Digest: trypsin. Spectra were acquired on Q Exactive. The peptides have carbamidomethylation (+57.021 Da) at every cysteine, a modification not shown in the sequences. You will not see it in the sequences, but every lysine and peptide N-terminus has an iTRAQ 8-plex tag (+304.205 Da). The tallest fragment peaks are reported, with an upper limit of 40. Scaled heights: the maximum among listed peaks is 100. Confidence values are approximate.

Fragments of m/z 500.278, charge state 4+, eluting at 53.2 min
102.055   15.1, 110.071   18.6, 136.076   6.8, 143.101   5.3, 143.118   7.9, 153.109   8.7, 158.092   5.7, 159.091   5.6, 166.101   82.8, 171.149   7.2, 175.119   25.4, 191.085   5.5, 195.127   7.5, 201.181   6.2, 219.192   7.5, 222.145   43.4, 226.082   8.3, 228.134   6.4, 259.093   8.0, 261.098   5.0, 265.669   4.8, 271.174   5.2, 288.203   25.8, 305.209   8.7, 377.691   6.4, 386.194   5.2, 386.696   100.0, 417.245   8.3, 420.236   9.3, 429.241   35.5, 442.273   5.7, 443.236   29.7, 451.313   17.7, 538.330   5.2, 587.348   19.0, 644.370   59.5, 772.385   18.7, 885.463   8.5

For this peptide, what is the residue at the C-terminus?
R = arginine.

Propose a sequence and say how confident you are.
HTNDILENLGGLEIR
Match probability: 0.99

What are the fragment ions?
| m/z | ion |
|---|---|
| 175.119 | y1 |
| 288.203 | y2 |
| 417.245 | y3 |
| 265.669 | y4^2 |
| 587.348 | y5 |
| 644.370 | y6 |
| 442.273 | b1 |
| 772.385 | b4 |
| 386.696 | b4^2 |
| 885.463 | b5 |
| 443.236 | b5^2 |
| 158.092 | y1-NH3 |
| 271.174 | y2-NH3 |
| 377.691 | b4-H2O^2 |
| 228.134 | internal NL |
| 102.055 | imm E |
| 110.071 | imm H |
| 305.209 | cleaved tag |

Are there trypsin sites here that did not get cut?
None.

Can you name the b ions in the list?
b1, b4 and b5.

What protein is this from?
Interferon regulatory factor 3 (irf3, A0A059T907), residues 314 to 328 (other genes whose proteins hold it: 1).

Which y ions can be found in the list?
y1, y2, y3, y4, y5 and y6.